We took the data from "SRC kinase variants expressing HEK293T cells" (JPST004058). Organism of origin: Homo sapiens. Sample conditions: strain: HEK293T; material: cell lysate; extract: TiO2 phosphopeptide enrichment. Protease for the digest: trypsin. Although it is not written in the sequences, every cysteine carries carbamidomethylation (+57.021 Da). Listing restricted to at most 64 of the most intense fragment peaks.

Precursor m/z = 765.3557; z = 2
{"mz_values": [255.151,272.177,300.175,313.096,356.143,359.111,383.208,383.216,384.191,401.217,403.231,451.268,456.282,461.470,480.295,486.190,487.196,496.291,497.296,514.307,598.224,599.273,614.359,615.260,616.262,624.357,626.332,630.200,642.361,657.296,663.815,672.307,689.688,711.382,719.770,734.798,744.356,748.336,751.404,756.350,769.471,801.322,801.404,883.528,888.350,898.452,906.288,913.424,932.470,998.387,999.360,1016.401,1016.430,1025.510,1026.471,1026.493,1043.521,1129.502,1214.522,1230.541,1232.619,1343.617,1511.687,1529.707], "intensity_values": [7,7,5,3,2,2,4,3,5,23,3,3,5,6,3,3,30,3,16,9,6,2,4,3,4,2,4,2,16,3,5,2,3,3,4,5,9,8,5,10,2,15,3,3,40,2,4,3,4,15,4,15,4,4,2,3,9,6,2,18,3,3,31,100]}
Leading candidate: WLTIQSGEQPY[Phospho]K (99%)
Molecular formula: C67H101N16O23P
Error: +0.4 ppm
Matched intensity: 67%
Neutral mass: 1528.697 Da
Stretches of unproven order: G7-E8, P10-K12
Assignments: 272.177 -> a(2) | 300.175 -> b(2) | 383.208 -> b(3)-18 | 401.217 -> b(3) | 456.282 -> LTIQ internal | 487.196 -> y(3) | 496.291 -> b(4)-18 | 514.307 -> b(4) | 598.224 -> y(4)-17 | 615.260 -> y(4) | 624.357 -> b(5)-18 | 642.361 -> b(5) | 663.815 -> y(11)-17^2+ | 672.307 -> y(11)^2+ | 711.382 -> b(6)-18 | 756.350 -> p-18^2+ | 801.322 -> y(6) | 888.350 -> y(7) | 998.387 -> y(8)-18 | 1016.401 -> y(8) | 1025.510 -> b(9)-18 | 1026.493 -> b(9)-17 | 1043.521 -> b(9) | 1129.502 -> y(9) | 1230.541 -> y(10) | 1343.617 -> y(11) | 1529.707 -> p